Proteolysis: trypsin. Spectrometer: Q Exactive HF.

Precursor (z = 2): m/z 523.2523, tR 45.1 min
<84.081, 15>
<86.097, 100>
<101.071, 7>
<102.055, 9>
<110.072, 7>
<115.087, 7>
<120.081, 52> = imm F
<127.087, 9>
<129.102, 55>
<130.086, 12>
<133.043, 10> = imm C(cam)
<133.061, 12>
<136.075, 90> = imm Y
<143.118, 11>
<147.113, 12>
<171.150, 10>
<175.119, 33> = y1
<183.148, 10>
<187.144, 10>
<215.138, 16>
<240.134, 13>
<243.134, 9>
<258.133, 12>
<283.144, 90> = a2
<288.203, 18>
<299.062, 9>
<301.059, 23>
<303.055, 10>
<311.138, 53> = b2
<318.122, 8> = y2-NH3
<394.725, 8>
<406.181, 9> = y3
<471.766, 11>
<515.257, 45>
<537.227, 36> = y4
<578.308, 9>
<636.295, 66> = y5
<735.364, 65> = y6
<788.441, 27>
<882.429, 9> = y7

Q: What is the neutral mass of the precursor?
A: It is 1044.490 Da, since (m/z − 1.00728) × 2 gives that value.

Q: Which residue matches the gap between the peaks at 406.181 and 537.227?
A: A difference of 131.046 is observed; it matches methionine (M), residue mass 131.040.

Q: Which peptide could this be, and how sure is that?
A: YFVVMAC(cam)R
Confidence: confident